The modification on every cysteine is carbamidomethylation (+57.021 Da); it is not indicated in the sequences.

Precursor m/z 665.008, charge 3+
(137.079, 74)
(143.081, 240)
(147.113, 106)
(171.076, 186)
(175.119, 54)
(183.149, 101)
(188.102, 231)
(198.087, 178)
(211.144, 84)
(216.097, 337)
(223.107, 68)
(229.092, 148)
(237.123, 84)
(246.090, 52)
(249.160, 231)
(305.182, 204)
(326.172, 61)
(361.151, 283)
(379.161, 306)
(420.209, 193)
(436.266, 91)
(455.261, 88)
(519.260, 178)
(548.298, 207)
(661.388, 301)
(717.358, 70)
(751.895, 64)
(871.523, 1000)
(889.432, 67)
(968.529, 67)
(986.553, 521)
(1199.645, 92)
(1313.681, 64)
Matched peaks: 147.113 -> y1; 183.149 -> int. PI-CO; 188.102 -> a2; 198.087 -> b2-H2O; 211.144 -> int. PI; 216.097 -> b2; 229.092 -> int. NN; 246.090 -> int. MN; 305.182 -> y3; 326.172 -> int. DPI; 361.151 -> b3-H2O; 379.161 -> b3; 420.209 -> y4; 436.266 -> y8²⁺; 548.298 -> y5; 661.388 -> y6; 871.523 -> y8; 968.529 -> y9-H2O; 986.553 -> y9
Call: NTYIGMNNVDPILKDSAK
Probability: 99%
Lower-ranked matches: none close
Elemental formula: C86H141N23O29S
Calculated monoisotopic mass: 1991.9986 Da
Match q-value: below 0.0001
Precursor neutral mass: 1992.002 Da
Stretches of unproven order: N1-T2, I4-V9, P11-I12, S16-A17

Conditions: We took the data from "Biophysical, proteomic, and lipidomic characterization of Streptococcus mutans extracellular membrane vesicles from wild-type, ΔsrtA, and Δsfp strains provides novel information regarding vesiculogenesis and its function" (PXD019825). The sample derives from Streptococcus mutans serotype C. Sample conditions: material: cytoplasmic membrane; medium: Terleckyj defined medium; genotype: srtA deletion. Cleavage enzyme: trypsin. The mass spectrometer was Q Exactive HF.